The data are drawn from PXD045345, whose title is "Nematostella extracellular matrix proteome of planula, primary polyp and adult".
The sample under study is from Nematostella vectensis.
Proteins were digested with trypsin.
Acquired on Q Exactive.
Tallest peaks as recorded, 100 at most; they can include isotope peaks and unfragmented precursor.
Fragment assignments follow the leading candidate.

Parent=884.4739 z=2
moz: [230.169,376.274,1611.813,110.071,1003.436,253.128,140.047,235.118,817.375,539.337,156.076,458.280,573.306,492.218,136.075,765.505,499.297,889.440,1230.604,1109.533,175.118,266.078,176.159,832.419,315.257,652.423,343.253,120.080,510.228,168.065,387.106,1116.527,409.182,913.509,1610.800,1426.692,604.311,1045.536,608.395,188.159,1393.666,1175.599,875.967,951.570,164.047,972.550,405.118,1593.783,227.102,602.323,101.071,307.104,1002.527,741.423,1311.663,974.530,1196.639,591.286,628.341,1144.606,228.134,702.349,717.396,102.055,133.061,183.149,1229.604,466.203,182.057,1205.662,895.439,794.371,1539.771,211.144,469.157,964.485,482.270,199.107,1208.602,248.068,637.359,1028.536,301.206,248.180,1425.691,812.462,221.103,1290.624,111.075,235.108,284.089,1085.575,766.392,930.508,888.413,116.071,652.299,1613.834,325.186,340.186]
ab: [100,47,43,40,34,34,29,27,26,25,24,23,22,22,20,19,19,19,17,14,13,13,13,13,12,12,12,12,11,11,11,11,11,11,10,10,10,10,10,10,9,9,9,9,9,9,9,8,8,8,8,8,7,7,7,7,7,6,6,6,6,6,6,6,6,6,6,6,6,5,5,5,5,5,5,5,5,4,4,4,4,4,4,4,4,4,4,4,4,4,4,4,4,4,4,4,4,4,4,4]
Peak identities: 376.274 y1 +K[TMT6plex], 539.337 y2 +Y, 652.423 y3 +L, 765.505 y4 +I, 951.570 y6 +AD, 1425.691 y10, 343.253 b1 +[TMT6plex]-L, 458.280 b2 +D, 573.306 b3 +D, 702.349 b4 +E, 817.375 b5 +D, 888.413 b6 +A, 1003.436 b7 +D, 1116.527 b8 +I, 1229.604 b9 +L, 315.257 a1, 102.055 immonium E, 136.075 immonium Y, 230.169 intact tag
Proposed peptides:
1. [TMT6plex]-LDDEDADILYK[TMT6plex]	very high
Chemical formula: C73[13C]8H128N14[15N]2O27 | Monoisotopic mass: 1766.9344 Da | Share of listed intensity explained: 34% | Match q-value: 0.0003 | Order taken from the database: none